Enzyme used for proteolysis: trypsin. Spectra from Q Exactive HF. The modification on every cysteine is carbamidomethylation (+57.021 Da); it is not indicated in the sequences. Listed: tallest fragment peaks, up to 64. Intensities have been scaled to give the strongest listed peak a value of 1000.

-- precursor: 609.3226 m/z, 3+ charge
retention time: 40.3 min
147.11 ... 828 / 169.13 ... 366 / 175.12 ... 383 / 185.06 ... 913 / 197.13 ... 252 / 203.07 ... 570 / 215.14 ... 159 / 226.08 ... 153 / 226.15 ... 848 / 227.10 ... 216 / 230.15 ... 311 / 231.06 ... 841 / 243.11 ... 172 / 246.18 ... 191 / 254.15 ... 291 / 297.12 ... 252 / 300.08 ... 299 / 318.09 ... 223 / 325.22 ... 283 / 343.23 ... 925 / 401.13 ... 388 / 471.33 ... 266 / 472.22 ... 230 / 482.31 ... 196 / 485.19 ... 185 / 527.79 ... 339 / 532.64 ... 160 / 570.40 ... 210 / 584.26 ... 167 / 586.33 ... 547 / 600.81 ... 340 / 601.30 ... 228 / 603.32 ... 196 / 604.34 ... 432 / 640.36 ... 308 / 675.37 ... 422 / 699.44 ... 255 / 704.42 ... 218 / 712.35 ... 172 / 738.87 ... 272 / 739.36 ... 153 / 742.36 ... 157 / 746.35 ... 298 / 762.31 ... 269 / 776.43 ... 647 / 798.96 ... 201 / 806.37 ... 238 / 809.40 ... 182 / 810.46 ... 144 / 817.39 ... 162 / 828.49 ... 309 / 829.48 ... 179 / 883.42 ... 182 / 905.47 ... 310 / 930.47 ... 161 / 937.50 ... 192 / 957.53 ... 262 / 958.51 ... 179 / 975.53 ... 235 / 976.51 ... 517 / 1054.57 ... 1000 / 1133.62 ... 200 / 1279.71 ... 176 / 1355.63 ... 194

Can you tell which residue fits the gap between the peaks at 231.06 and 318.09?
For a gap of 87.03, the match is serine (S), with residue mass 87.03.

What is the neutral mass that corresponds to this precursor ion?
Neutral mass: 1824.946 Da; formula: (m/z − 1.00728) × 3.

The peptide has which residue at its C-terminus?
Lysine, written K.

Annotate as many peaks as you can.
y1 +K	147.11
y2 +V	246.18
y3 +P	343.23
y4 +K	471.33
y5 +V	570.40
y6 +E	699.44
y7 +E	828.49
y8 +E	957.53
y9 +P	1054.57
y9^2	527.79
y11 +PK	1279.71
y11^2	640.36
y12^2 +K	704.42
y14^3 +ST	532.64
b2 +DD	231.06
b3 +S	318.09
b12	1355.63
b13^2 +K	742.36
y3-H2O	325.22
b3-H2O	300.08
b4-H2O	401.13
a2	203.07
p-H2O^3	603.32
int. PV-CO	169.13
int. PV	197.13
int. KP	226.15
int. PE	227.10
int. TK	230.15
int. PEEE	485.19
int. PEEEV	584.26
int. PEEEVK	712.35

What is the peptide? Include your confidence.
DDSTKPKPEEEVKPVK
Confidence: very high